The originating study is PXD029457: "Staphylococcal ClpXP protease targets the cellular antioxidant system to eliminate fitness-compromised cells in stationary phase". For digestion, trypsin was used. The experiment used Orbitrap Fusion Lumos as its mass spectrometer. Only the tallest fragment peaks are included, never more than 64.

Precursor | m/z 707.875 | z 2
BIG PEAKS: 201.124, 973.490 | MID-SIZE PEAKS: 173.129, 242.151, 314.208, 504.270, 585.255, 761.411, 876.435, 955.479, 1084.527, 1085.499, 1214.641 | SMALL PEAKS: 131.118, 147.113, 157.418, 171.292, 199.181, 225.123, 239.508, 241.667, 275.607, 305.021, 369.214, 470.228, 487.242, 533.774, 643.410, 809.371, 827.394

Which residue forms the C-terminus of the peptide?
Residue: lysine (K).

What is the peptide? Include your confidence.
TVLQPDGSIDIEK, 0.99

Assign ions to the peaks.
147.11	y1
504.27	y4
761.41	y7
876.44	y8
973.49	y9
487.24	y9(2+)
1214.64	y11
201.12	b2
314.21	b3
955.48	y9-H2O
1084.53	y10-NH3
173.13	a2
242.15	internal-LQ
470.23	internal-PDGSI
585.26	internal-PDGSID

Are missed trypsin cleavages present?
No missed sites.